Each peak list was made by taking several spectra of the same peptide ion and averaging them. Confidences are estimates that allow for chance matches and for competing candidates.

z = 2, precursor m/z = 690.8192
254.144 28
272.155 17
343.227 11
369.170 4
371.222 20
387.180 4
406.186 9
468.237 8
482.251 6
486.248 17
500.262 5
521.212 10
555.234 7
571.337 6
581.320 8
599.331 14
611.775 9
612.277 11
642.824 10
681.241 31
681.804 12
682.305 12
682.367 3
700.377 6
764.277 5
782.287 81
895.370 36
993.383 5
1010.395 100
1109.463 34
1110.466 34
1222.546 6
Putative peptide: GTLVDITC[Carbamidomethyl]DSDGK (99%)
PTMs: carbamidomethylation on C8
Elemental formula: C55H93N15O24S
Calculated monoisotopic mass: 1379.6239 Da
Cleavages seen: 8 of 12
Residues the ladder does not order: G1-T2, S10-K13
Interpreted peaks:
406.186: y4
521.212: y5 +D
681.241: y6 +C[Carbamidomethyl]
782.287: y7 +T
895.370: y8 +I
1010.395: y9 +D
1109.463: y10 +V
555.234: y10^2
1222.546: y11 +L
611.775: y11^2
272.155: b3 +GTL
371.222: b4 +V
486.248: b5 +D
599.331: b6 +I
700.377: b7 +T
764.277: y7-18
254.144: b3-18
468.237: b5-18
581.320: b6-18
682.367: b7-18
343.227: a4
571.337: a6
681.804: precursor-18^2
612.277: y11^2 13C
682.305: precursor-18^2 13C
1110.466: y10 13C

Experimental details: In terms of species, the sample is from Zea mays. The technique used to fragment the peptides was CID.